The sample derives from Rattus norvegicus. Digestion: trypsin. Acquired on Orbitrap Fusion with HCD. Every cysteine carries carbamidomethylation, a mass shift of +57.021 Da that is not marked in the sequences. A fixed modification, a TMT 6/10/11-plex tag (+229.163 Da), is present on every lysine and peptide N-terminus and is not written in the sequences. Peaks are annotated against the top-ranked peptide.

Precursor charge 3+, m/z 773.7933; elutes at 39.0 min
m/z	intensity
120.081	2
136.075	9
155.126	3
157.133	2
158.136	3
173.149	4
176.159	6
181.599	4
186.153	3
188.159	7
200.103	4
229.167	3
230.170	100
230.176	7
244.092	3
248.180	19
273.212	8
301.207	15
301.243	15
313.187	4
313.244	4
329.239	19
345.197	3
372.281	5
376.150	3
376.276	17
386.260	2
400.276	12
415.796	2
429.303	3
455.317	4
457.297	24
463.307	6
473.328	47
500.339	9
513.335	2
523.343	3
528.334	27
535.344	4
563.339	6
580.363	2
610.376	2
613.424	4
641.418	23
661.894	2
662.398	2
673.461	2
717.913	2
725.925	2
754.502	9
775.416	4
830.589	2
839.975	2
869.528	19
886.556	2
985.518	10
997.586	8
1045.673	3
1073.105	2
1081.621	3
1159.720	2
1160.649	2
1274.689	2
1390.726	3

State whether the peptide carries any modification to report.
No, none to report.

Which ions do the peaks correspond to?
136.08 (imm. Y), 200.10 (QA internal), 230.17 (intact tag), 244.09 (DQ internal), 301.24 (a1), 313.19 (QAL internal), 329.24 (b1), 376.28 (y1), 415.80 (y3++), 429.30 (a2), 455.32 (y2-H2O), 457.30 (b2), 473.33 (y2), 500.34 (a3), 523.34 (y5++), 528.33 (b3), 580.36 (y6++), 613.42 (a4), 641.42 (b4), 661.89 (y7++), 662.40 (y7++ iso1), 725.93 (y8++), 754.50 (b5), 830.59 (y3), 839.98 (y10++), 869.53 (b6), 997.59 (b7), 1045.67 (y5), 1159.72 (y6), 1160.65 (b8), 1274.69 (b9)

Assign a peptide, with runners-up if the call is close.
VQALLDQYNSQKPK
ID confidence: 0.99

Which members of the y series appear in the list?
y1, y2, y3, y5, y6, y7, y8 and y10.

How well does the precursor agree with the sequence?
Referenced to the computed m/z of 773.7928, the error is +0.6 ppm.

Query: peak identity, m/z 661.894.
The identity of the m/z 661.894 peak is y7++: the last 7 residues (YNSQKPK), charge 2+.